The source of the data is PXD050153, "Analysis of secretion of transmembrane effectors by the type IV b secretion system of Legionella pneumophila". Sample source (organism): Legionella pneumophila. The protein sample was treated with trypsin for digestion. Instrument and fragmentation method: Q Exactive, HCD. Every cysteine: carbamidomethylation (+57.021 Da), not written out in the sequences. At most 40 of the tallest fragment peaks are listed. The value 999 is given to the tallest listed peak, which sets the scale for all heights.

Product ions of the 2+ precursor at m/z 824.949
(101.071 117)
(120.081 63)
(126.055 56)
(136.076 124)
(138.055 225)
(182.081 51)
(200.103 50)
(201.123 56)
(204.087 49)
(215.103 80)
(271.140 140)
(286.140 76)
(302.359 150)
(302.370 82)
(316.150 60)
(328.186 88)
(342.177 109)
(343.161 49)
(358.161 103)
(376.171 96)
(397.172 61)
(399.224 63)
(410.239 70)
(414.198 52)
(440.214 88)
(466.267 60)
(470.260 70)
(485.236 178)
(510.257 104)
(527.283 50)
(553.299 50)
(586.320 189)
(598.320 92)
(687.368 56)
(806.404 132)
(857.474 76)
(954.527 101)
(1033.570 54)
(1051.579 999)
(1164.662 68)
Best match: AAQAE[Methyl]LPPGITPQDVK
Confidence: probable, 90%
Chemical formula: C73H121N19O24; Bond coverage: 8 of 15
Fragment ions: 586.320 (y5) | 687.368 (y6) | 857.474 (y8) | 954.527 (y9) | 1051.579 (y10) | 1164.662 (y11) | 271.140 (b3) | 342.177 (b4) | 485.236 (b5) | 598.320 (b6) | 1033.570 (y10-H2O) | 200.103 (int(AQ)) | 215.103 (int(AE[Methyl])) | 328.186 (int(AE[Methyl]L)) | 343.161 (int(QAE[Methyl])) | 414.198 (int(AQAE[Methyl])) | 440.214 (int(PQDV)) | 466.267 (int(PPGIT)) | 101.071 (imm. Q)